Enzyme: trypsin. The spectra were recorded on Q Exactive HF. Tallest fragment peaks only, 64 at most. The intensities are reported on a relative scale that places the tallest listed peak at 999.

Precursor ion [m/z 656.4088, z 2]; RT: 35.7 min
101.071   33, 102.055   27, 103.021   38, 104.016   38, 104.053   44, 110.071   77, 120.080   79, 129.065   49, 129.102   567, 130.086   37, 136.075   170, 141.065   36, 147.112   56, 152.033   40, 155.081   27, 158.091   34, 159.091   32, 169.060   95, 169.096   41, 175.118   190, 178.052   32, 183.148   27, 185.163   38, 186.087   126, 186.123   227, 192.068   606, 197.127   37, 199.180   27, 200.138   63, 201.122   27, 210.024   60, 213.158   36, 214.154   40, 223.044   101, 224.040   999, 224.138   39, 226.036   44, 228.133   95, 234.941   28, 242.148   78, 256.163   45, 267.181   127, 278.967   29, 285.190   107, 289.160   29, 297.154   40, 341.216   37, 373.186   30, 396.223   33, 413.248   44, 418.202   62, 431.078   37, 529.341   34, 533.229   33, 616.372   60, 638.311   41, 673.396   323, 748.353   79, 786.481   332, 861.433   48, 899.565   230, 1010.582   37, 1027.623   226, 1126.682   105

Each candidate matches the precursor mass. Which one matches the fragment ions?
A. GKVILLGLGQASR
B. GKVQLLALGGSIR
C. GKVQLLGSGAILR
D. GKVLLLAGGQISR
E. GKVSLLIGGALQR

Select C (GKVQLLGSGAILR).

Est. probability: 99%
Fragment matches: immonium Q (101.071) | y1-NH3 (158.091) | b2-NH3 (169.096) | y1 (175.118) | b2 (186.123) | int. GAI (242.148) | b3-H2O (267.181) | b3 (285.190) | int. VQL (341.216) | b4-NH3 (396.223) | b4 (413.248) | y5 (529.341) | y6 (616.372) | y7 (673.396) | y8 (786.481) | y9 (899.565) | y10 (1027.623) | y11 (1126.682)